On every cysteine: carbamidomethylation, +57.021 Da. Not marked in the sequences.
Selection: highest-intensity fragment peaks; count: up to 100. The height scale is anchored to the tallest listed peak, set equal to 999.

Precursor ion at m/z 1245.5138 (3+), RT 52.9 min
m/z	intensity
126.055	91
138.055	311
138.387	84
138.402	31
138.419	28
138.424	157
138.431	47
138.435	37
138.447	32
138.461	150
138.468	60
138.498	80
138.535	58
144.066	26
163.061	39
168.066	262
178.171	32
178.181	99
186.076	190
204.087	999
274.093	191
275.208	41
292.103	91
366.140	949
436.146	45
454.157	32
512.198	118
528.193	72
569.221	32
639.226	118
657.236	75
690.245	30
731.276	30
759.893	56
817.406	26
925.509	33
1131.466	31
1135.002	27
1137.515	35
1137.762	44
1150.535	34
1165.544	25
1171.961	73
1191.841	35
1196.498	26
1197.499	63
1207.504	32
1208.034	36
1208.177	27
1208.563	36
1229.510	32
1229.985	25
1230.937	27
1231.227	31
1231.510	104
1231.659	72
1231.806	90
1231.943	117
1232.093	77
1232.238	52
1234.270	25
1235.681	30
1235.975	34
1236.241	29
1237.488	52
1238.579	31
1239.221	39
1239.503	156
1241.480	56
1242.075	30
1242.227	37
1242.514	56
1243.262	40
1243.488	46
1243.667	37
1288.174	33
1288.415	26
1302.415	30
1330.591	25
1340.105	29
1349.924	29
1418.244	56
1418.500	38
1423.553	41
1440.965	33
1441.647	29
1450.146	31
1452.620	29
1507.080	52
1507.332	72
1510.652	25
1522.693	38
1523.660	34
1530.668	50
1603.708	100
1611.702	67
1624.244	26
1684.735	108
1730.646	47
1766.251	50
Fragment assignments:
275.208 y2
759.893 y13++
817.406 y14++
1150.535 y20++
1239.503 precursor-H2O+++
1302.415 b11-H2O
1730.646 b30++
Ranking:
- DLDEDEDEDEDDVGEHEDDHPGMEVVLHEDKK (prob. 60%)
Precursor neutral mass: 3733.520 Da

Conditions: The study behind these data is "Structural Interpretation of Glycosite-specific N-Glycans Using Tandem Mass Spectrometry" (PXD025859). Experimental condition: organism: Mus musculus; material: brain; treatment: untreated; extract: MAX glycopeptide enrichment. Proteolysis was carried out with trypsin. Run on Orbitrap Fusion Lumos, fragmented with HCD.